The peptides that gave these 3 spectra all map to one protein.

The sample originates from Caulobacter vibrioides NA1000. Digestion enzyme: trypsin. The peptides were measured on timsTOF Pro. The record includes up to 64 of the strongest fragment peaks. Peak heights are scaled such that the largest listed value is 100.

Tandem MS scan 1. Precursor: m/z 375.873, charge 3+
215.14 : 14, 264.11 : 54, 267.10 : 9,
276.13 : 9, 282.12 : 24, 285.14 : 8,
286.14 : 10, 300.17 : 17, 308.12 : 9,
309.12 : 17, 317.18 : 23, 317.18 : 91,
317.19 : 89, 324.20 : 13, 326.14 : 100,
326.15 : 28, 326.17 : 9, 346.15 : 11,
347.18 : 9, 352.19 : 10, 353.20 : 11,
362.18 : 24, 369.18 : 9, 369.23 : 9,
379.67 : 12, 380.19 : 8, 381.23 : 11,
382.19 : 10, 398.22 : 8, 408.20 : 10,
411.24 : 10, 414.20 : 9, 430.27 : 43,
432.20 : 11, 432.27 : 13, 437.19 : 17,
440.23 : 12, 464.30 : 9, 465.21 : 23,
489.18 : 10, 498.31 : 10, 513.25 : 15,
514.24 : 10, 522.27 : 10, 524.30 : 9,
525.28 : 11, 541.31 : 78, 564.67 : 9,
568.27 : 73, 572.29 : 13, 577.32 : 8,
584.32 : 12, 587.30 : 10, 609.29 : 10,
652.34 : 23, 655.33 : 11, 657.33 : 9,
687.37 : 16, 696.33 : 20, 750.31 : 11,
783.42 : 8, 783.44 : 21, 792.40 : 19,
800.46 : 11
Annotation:
mz,ion
317.19,y(3) +AAR
430.27,y(4) +I
687.37,y(6) +EQ
800.46,y(7) +I
326.14,b(3) +STH
568.27,b(5) +IE
696.33,b(6) +Q
541.31,y(5)-NH3
783.44,y(7)-NH3
432.20,b(8)-NH3++
352.19,int. THI
362.18,int. HIE-H2O
380.19,int. HIE
Proposed peptide: STHIEQIAAR (prob. 0.98)

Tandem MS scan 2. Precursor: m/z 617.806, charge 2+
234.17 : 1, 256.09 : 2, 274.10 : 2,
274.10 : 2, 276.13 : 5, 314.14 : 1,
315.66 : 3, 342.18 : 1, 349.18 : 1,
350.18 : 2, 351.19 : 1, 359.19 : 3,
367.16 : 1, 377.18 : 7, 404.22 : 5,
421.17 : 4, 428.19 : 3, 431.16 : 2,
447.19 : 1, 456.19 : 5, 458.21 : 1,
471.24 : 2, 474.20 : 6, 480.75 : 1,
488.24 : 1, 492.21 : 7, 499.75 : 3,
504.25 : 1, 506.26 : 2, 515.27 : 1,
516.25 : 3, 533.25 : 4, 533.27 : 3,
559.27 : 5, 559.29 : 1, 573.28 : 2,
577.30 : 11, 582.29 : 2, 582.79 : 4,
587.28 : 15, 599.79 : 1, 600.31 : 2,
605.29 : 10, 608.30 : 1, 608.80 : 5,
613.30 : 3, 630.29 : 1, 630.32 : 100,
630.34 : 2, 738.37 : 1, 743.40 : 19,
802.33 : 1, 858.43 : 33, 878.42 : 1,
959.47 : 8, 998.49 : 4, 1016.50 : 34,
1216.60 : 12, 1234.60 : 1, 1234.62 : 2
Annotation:
mz,ion
404.22,y(4)
533.27,y(5) +E
630.32,y(6) +P
315.66,y(6)++
743.40,y(7) +L
858.43,y(8) +D
959.47,y(9) +T
1016.50,y(10) +G
582.29,y(11)++ +F
276.13,b(3) +AFG
377.18,b(4) +T
492.21,b(5) +D
605.29,b(6) +L
516.25,y(5)-NH3
471.24,y(9)-H2O++
998.49,y(10)-H2O
499.75,y(10)-H2O++
573.28,y(11)-H2O++
474.20,b(5)-H2O
587.28,b(6)-H2O
577.30,a(6)
608.80,p-H2O++
1234.60,p
256.09,int. GTD-H2O
274.10,int. GTD
421.17,int. FGTD
Proposed peptide: AFGTDLPESAAR (prob. 0.99)

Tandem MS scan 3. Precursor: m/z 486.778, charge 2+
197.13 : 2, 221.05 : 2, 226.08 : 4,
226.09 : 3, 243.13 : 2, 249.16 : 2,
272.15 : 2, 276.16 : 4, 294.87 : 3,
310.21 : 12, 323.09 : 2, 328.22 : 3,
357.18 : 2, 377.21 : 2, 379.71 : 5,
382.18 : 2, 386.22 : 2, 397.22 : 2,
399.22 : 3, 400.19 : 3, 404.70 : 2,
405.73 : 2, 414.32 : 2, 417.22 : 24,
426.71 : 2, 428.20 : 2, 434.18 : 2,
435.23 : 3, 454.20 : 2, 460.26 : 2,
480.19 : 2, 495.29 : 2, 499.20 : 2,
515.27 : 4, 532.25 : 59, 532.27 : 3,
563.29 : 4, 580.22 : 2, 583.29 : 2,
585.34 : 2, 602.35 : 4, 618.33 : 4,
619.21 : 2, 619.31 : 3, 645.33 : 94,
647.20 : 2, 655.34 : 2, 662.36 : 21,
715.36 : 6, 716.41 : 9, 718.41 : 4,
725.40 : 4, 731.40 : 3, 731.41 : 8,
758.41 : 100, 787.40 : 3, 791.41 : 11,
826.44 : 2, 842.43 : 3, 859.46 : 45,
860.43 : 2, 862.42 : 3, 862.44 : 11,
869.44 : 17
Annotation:
mz,ion
417.22,y(3) +QNR
532.25,y(4) +D
645.33,y(5) +L
758.41,y(6) +L
379.71,y(6)++
859.46,y(7) +T
328.22,b(3) +LTL
400.19,y(3)-NH3
842.43,y(7)-NH3
197.13,b(2)-H2O
310.21,b(3)-H2O
357.18,int. LDQ
Proposed peptide: LTLLDQNR (prob. 0.99)

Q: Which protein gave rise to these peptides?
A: Cobaltochelatase subunit CobS (CCNA_03115, A0A0H3CCB1).

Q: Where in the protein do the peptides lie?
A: STHIEQIAAR (85-94), LTLLDQNR (171-178), AFGTDLPESAAR (321-332).

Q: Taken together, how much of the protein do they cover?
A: 9% (30 of 336 residues).